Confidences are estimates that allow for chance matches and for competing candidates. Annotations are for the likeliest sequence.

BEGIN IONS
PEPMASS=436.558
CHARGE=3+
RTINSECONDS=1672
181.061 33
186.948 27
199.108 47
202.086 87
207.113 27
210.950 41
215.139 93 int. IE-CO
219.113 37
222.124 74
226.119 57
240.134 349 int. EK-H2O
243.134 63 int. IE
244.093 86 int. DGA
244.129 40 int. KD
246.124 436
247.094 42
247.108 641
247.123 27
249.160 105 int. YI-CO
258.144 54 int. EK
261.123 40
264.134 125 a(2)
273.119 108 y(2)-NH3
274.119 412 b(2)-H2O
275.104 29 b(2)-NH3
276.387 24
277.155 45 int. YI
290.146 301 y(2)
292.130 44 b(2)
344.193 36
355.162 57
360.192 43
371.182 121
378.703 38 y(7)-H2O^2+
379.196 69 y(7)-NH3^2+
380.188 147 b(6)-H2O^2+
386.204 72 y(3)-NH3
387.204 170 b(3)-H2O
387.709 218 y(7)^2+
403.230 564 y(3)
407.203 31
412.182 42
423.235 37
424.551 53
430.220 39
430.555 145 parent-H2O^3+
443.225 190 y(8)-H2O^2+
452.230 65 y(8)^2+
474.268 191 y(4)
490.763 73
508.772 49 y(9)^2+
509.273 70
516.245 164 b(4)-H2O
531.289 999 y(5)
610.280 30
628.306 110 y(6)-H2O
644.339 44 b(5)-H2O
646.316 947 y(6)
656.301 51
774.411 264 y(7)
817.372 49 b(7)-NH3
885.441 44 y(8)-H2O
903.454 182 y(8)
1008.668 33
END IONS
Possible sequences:
1) QYIEKDGALDR, 99%
Molecular formula: C56H90N16O20
Intensity explained: 74%
Protein: ATP-dependent Clp protease, ATP-binding subunit ClpC (clpC, Q8KFX9)
Location: 344-354

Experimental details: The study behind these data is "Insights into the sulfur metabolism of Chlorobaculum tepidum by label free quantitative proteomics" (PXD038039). The specimen is from Chlorobaculum tepidum TLS. Digestion was done with trypsin. Peptide fragmentation: HCD.